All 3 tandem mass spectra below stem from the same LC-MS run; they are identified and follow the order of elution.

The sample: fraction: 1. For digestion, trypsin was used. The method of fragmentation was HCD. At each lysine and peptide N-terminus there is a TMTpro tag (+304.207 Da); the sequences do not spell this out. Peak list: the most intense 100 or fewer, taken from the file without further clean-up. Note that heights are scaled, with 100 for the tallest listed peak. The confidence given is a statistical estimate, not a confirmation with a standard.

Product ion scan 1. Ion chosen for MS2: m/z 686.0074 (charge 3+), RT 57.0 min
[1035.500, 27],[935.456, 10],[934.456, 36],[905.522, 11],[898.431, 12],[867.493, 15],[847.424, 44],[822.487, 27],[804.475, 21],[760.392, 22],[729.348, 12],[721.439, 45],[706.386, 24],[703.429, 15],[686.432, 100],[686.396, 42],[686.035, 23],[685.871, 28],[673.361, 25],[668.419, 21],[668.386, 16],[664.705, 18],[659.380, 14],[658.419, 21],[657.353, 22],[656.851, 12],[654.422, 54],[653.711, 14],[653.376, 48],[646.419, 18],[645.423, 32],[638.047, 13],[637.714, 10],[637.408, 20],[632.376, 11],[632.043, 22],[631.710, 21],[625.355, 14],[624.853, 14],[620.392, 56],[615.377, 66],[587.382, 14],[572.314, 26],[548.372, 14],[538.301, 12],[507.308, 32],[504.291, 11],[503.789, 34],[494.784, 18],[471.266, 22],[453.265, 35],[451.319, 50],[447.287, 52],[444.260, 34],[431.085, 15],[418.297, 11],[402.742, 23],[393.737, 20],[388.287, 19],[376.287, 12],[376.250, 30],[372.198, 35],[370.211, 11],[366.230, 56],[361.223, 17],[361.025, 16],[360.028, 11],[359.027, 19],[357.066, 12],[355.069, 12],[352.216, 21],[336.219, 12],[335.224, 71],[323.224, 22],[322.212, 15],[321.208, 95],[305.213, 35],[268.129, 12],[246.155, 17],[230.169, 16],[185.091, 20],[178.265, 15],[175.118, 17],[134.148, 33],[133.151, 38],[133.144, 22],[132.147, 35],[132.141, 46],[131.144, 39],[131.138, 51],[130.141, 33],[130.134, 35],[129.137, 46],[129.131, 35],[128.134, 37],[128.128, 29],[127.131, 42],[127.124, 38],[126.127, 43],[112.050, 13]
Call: TTITTTTSSSTTVGS[+79.9663]AR
P(correct): 0.98
Lower-ranked matches: none close
Neutral mass: 2055.000 Da | Order taken from the database: T1-T2, T6-S15
Interpreted peaks: reporter (126.127); reporter (127.124); reporter (127.131); reporter (128.128); reporter (128.134); reporter (129.131); reporter (129.137); reporter (130.134); reporter (130.141); reporter (131.138); reporter (131.144); reporter (132.141); reporter (132.147); reporter (133.144); reporter (133.151); reporter (134.148); y1 (175.118); y2 (246.155); intact tag (305.213); y4-H3PO4 (372.198); y5-H3PO4 (471.266); b2 (507.308); y6-H3PO4 (572.314); b3 (620.392); y7-H3PO4 (673.361); b4-H2O (703.429); b4 (721.439); y8-H3PO4 (760.392); b5-H2O (804.475); b5 (822.487); y9-H3PO4 (847.424); b6-H2O (905.522); y10-H3PO4 (934.456); y10-H3PO4 isotope (935.456); y11-H3PO4 (1035.500)

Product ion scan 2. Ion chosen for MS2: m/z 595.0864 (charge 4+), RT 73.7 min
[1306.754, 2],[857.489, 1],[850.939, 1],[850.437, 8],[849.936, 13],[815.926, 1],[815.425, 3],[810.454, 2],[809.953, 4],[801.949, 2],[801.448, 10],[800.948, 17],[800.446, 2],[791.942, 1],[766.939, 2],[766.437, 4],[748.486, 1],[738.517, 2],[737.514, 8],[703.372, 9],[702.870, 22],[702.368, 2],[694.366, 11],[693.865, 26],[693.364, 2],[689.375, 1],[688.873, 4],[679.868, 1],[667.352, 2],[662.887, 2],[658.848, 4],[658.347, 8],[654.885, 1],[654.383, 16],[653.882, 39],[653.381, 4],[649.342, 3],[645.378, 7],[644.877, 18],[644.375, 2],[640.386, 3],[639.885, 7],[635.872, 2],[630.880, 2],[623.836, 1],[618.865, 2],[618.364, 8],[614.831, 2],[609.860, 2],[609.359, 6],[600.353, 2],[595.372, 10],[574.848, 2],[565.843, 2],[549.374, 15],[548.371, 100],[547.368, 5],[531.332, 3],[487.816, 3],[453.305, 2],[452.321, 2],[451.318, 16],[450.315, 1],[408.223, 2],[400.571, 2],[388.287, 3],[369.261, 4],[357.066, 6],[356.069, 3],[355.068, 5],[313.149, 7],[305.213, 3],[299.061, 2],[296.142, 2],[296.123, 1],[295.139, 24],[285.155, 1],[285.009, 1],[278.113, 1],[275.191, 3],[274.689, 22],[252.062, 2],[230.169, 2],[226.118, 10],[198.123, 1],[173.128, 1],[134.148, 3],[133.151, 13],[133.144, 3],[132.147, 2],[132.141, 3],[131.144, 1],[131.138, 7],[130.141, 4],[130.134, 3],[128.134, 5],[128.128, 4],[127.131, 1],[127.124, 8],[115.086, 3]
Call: KPAS[+79.9663]SSSAPQSIPK
P(correct): 0.90
Lower-ranked matches: KPASS[+79.9663]SSAPQSIPK (prob. 0.05)
The peaks do not settle the modification site.
Neutral mass: 2376.316 Da | Order taken from the database: P2-A3, S4-S6, P9-Q10, S11-I12
Interpreted peaks (top candidate): reporter (127.124); reporter (127.131); reporter (128.128); reporter (128.134); reporter (130.134); reporter (130.141); reporter (131.138); reporter (131.144); reporter (132.141); reporter (132.147); reporter (133.144); reporter (133.151); reporter (134.148); int PQ-CO (198.123); int PQ (226.118); y2++ (274.689); y2++ isotope (275.191); int PQS-H2O (295.139); int PQS-H2O isotope (296.142); intact tag (305.213); int PQS (313.149); b1++ (369.261); y1 (451.318); y1 isotope (452.321); b3++ (453.305); b4-H3PO4++ (487.816); b5-H3PO4++ (531.332); y2 (548.371); y2 isotope (549.374); b6-H3PO4++ (574.848); b6-H2O++ (614.831); b7-H3PO4++ (618.364); b7-H3PO4++ isotope (618.865); b6++ (623.836); b8-H3PO4++ (653.882); b8-H3PO4++ isotope (654.383); b8-H3PO4++ 2nd isotope (654.885); b7-H2O++ (658.347); b7-H2O++ isotope (658.848); b7++ (667.352); b8-H2O++ (693.865); b8-H2O++ isotope (694.366); b8++ (702.870); b8++ isotope (703.372); b1 (737.514); b1 isotope (738.517); y4 (748.486); b10-H3PO4++ (766.437); b10-H3PO4++ isotope (766.939); b11-H3PO4++ (809.953); b11-H3PO4++ isotope (810.454); b10++ (815.425); b10++ isotope (815.926); b11-H2O++ (849.936); b11-H2O++ isotope (850.437); b11-H2O++ 2nd isotope (850.939); b8-H3PO4 (1306.754)

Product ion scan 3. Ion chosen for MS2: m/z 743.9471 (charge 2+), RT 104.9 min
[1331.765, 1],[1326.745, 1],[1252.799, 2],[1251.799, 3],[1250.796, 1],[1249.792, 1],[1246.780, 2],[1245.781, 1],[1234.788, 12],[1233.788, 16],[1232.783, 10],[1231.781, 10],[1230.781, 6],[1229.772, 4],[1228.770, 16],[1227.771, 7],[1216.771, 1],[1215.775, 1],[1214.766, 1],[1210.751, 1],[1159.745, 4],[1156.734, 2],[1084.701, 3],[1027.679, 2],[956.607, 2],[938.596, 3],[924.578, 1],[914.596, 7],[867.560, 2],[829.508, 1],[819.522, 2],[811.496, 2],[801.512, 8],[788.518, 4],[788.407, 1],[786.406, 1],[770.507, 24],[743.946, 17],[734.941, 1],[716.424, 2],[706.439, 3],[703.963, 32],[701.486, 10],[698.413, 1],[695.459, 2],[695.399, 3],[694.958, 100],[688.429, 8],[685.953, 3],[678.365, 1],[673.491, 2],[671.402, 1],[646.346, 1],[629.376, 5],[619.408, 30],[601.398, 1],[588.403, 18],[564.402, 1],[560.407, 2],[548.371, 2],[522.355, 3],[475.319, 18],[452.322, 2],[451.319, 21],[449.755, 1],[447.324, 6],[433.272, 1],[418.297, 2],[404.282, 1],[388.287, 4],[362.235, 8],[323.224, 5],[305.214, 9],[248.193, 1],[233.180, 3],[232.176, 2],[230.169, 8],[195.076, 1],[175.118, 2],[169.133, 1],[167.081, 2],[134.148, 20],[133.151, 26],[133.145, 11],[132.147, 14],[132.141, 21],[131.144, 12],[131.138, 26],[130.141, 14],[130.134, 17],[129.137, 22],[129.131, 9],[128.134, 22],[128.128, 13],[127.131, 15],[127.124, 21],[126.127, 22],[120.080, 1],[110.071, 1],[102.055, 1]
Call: GILIS[+79.9663]PAK
P(correct): 0.99
Lower-ranked matches: none close
Neutral mass: 1485.880 Da | Order taken from the database: none
Interpreted peaks: reporter (126.127); reporter (127.124); reporter (127.131); reporter (128.128); reporter (128.134); reporter (129.131); reporter (129.137); reporter (130.134); reporter (130.141); reporter (131.138); reporter (131.144); reporter (132.141); reporter (132.147); reporter (133.145); reporter (133.151); reporter (134.148); intact tag (305.214); b1 (362.235); a2 (447.324); y1 (451.319); y1 isotope (452.322); b2 (475.319); y2 (522.355); a3 (560.407); b3 (588.403); y3-H2O (601.398); y3 (619.408); a4 (673.491); y4-H3PO4 (688.429); prec-H3PO4++ (694.958); prec-H3PO4++ isotope (695.459); b4 (701.486); prec-H2O++ (734.941); prec++ (743.946); b5-H3PO4 (770.507); y4 (786.406); y5-H3PO4 (801.512); b6-H3PO4 (867.560); y6-H3PO4 (914.596); b7-H3PO4 (938.596); y7-H3PO4 (1027.679)